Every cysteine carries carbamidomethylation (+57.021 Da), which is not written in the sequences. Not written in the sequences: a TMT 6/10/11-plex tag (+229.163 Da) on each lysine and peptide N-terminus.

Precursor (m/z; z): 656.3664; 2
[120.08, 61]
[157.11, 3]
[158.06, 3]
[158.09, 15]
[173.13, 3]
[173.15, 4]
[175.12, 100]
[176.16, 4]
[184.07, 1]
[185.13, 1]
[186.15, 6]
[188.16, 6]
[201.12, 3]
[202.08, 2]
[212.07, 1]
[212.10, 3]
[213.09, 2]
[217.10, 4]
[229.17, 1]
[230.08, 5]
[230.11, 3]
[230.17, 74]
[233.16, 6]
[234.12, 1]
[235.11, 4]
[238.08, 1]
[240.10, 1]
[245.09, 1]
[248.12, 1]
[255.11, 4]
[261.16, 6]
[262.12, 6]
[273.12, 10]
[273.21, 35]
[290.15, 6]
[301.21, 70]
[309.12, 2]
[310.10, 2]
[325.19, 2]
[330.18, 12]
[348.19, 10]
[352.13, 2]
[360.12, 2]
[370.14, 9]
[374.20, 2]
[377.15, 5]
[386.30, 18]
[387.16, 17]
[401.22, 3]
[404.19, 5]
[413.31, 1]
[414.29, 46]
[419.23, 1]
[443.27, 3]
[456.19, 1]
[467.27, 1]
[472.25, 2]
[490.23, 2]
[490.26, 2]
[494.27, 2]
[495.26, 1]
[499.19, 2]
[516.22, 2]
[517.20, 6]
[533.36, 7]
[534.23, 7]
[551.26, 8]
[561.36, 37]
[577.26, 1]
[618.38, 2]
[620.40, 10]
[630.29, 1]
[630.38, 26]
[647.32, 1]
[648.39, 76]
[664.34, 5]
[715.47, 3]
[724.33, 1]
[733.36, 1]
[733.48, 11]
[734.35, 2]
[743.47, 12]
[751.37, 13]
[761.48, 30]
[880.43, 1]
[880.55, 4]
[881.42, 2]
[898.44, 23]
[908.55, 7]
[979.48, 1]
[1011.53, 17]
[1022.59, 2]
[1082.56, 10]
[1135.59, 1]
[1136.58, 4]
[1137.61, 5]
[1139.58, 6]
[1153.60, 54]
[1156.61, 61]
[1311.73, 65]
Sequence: IAFSLFNDR (fair, 65%) / AIFSFLNDR (speculative, 10%)
Measured neutral mass: 1310.718 Da
Annotation (first sequence):
ion	m/z
imm. F	120.08
y1-18	157.11
y1-17	158.09
int. SL-28	173.13
y1	175.12
int. SL	201.12
int. ND-28	202.08
int. FS-18	217.10
int. ND	230.08
intact tag	230.17
int. LF-28	233.16
int. FN-28	234.12
int. FS	235.11
int. LF	261.16
int. FN	262.12
y2-17	273.12
y2	290.15
int. FSL-18	330.18
int. FSL	348.19
int. FND	377.15
a2	386.30
y3-17	387.16
y3	404.19
b2	414.29
int. AFSL	419.23
int. LFND	490.23
int. FSLF	495.26
a3	533.36
y4-17	534.23
y4	551.26
b3	561.36
a4	620.40
b4-18	630.38
y5-17	647.32
b4	648.39
y5	664.34
y6-18	733.36
a5	733.48
y6-17	734.35
b5-18	743.47
y6	751.37
b5	761.48
y7-18	880.43
a6	880.55
y7-17	881.42
y7	898.44
b6	908.55
b7	1022.59
b8	1137.61
precursor	1311.73

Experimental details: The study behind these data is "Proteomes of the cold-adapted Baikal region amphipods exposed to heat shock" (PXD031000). Recorded for this sample: organism: Eulimnogammarus cyaneus; material: whole body; mixed conditions: heat shock (24.6 °C, 24 h), control 6 °C before and after exposition, pooled reference. For digestion, trypsin was used. The measurements were made on Q Exactive. Fragments with a clear isotope pattern were recalculated as singly charged ions.